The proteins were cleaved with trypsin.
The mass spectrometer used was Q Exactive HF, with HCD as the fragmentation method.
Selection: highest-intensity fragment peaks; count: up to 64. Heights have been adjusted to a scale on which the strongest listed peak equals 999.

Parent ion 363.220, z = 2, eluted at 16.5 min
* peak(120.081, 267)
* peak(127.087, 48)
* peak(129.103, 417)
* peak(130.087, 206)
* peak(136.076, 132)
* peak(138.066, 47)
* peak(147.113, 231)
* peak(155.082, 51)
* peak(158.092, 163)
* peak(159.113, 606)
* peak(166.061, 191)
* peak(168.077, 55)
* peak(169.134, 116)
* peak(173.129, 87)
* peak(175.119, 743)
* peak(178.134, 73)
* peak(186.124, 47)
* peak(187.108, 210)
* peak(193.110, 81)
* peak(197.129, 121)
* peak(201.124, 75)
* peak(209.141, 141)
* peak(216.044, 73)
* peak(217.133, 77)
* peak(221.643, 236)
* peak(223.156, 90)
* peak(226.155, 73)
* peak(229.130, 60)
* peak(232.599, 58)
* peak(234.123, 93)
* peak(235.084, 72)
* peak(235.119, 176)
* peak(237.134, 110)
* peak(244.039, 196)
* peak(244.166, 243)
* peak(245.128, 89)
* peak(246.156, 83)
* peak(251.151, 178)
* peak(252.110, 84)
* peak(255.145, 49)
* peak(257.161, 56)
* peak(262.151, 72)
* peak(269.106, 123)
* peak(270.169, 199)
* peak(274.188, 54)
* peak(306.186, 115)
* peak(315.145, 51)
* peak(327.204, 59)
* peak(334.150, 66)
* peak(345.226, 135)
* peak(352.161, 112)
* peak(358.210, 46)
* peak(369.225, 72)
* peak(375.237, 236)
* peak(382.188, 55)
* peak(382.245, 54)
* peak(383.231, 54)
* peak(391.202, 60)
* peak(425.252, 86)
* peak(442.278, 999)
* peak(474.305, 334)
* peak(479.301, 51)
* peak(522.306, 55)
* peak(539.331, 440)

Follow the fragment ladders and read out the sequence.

A neutral mass of 724.425 Da follows from the precursor at m/z 363.220 with charge 2+.

From a start of water plus a proton (19.018), the y ions read from the C-terminal end:
y1 175.119: +156.101 = R
y2 246.156: +71.037 = A
y3 345.226: +99.070 = V
y4 442.278: +97.052 = P
y5 539.331: +97.053 = P
What remains between the final y ion and the whole peptide (MH+)? 186.10 = a gap, perhaps S + V

Result: {186.10}PPVAR, incomplete where a mass is shown.

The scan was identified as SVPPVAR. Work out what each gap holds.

- SV: calculated 186.100, observed 186.10
The whole peptide comes to 724.423 Da, against 724.425 measured.

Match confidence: 0.98
Peaks accounted for: 158.092 y1-NH3 | 159.113 a2 | 169.134 VP-CO internal | 175.119 y1 | 187.108 b2 | 197.129 VP internal | 221.643 y4^2 | 229.130 y2-NH3 | 246.156 y2 | 270.169 y5^2 | 345.226 y3 | 425.252 y4-NH3 | 442.278 y4 | 522.306 y5-NH3 | 539.331 y5